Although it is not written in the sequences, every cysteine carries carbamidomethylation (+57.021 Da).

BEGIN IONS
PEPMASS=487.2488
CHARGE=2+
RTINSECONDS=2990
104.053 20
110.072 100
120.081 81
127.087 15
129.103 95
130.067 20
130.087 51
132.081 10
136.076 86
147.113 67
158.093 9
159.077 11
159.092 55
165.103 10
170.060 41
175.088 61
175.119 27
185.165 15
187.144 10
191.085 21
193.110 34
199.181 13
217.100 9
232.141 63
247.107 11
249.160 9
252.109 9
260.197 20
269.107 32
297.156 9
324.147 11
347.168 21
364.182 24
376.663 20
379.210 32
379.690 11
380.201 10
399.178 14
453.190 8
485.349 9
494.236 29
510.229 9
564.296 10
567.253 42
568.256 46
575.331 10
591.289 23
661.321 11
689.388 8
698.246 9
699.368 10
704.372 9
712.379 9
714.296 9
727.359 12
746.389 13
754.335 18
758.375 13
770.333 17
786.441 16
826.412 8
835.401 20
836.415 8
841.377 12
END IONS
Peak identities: 110.07 is immonium H | 120.08 is immonium F | 129.10 is y1-18 | 130.09 is y1-17 | 147.11 is y1 | 159.09 is immonium W | 260.20 is y2 | 399.18 is b3 | 453.19 is internal HWE | 712.38 is y5 | 714.30 is b5
Suggested sequence: FNHWELK (very likely, 95%)
Modifications: none
Molecular formula: C47H64N12O11
Theoretical neutral mass: 972.4818 Da
Precursor error: +1.3 ppm
Intensity explained: 33%
Bond coverage: 4 of 6
Neutral mass: 972.483 Da
Residues the ladder does not order: F1-N2, W4-E5

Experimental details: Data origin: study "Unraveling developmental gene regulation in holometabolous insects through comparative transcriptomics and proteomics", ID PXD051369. Sample origin: Bombyx mori. Recorded for this sample: material: whole animal; time: pupa, day 3 post-pupation; stage: pupa. The peptides come from proteins digested with trypsin. Instrument and fragmentation method: Orbitrap Exploris 480, HCD.